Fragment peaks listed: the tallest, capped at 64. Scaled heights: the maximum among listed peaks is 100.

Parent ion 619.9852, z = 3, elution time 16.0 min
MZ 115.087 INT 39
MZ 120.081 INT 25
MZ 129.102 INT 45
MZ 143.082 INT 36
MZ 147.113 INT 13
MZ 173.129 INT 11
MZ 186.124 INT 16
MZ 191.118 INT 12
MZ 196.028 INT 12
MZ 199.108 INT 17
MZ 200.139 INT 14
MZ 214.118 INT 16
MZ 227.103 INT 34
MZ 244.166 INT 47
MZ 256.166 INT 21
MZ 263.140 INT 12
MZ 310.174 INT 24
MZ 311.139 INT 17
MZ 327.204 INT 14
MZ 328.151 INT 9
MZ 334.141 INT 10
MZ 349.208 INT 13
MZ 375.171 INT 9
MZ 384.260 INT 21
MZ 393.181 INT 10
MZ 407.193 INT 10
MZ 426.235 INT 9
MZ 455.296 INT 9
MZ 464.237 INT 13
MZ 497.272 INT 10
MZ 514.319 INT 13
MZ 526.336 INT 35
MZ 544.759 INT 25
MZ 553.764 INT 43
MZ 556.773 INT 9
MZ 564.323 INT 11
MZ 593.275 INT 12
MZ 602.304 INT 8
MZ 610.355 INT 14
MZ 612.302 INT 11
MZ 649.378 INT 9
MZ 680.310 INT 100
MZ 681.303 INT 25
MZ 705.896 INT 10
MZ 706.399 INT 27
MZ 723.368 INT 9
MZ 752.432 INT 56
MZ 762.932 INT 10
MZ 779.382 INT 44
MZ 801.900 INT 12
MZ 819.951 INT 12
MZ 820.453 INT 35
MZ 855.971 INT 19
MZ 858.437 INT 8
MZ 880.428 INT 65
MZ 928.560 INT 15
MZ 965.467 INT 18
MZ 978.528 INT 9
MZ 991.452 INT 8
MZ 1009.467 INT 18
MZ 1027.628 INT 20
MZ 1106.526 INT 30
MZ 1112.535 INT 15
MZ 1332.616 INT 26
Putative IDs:
* AALAKAPEPETVSEDTTK	99%
Error: -1.6 ppm; Intensity explained: 60%; Bond coverage: 14 of 17; Protein match: Two component transcriptional regulator, LytTR family (Celly_1235, F0RGN4); Position in protein: 115-132; Measured neutral mass: 1856.934 Da
Interpreted peaks:
MZ 115.087 INT 39 = a2
MZ 120.081 INT 25 = ?
MZ 129.102 INT 45 = y1-H2O
MZ 143.082 INT 36 = b2
MZ 147.113 INT 13 = y1
MZ 173.129 INT 11 = ?
MZ 186.124 INT 16 = ?
MZ 191.118 INT 12 = ?
MZ 196.028 INT 12 = ?
MZ 199.108 INT 17 = int(PE-CO)
MZ 200.139 INT 14 = int(AK)
MZ 214.118 INT 16 = ?
MZ 227.103 INT 34 = int(PE)
MZ 244.166 INT 47 = ?
MZ 256.166 INT 21 = b3
MZ 263.140 INT 12 = ?
MZ 310.174 INT 24 = ?
MZ 311.139 INT 17 = ?
MZ 327.204 INT 14 = b4
MZ 328.151 INT 9 = int(PET)
MZ 334.141 INT 10 = ?
MZ 349.208 INT 13 = y3
MZ 375.171 INT 9 = ?
MZ 384.260 INT 21 = int(ALAK)
MZ 393.181 INT 10 = ?
MZ 407.193 INT 10 = ?
MZ 426.235 INT 9 = int(KAPE)
MZ 455.296 INT 9 = b5
MZ 464.237 INT 13 = y4
MZ 497.272 INT 10 = ?
MZ 514.319 INT 13 = ?
MZ 526.336 INT 35 = b6
MZ 544.759 INT 25 = y10-H2O++
MZ 553.764 INT 43 = y10++
MZ 556.773 INT 9 = ?
MZ 564.323 INT 11 = ?
MZ 593.275 INT 12 = y5
MZ 602.304 INT 8 = ?
MZ 610.355 INT 14 = ?
MZ 612.302 INT 11 = ?
MZ 649.378 INT 9 = ?
MZ 680.310 INT 100 = y6
MZ 681.303 INT 25 = ?
MZ 705.896 INT 10 = ?
MZ 706.399 INT 27 = ?
MZ 723.368 INT 9 = ?
MZ 752.432 INT 56 = b8
MZ 762.932 INT 10 = ?
MZ 779.382 INT 44 = y7
MZ 801.900 INT 12 = y15++
MZ 819.951 INT 12 = ?
MZ 820.453 INT 35 = ?
MZ 855.971 INT 19 = ?
MZ 858.437 INT 8 = y16++
MZ 880.428 INT 65 = y8
MZ 928.560 INT 15 = ?
MZ 965.467 INT 18 = ?
MZ 978.528 INT 9 = b10
MZ 991.452 INT 8 = y9-H2O
MZ 1009.467 INT 18 = y9
MZ 1027.628 INT 20 = ?
MZ 1106.526 INT 30 = y10
MZ 1112.535 INT 15 = ?
MZ 1332.616 INT 26 = y12

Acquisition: The study's record names Cellulophaga lytica and Pseudosulfitobacter pseudonitzschiae. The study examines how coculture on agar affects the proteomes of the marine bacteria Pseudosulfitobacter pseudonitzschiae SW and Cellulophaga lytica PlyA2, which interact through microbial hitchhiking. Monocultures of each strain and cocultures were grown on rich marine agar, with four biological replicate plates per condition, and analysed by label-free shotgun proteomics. Recorded for this sample: material: cells from agar colonies; medium: RMAR agar (1.2% agar). Proteins were digested with trypsin. The spectra come from Orbitrap Exploris 480, and fragmentation was by HCD.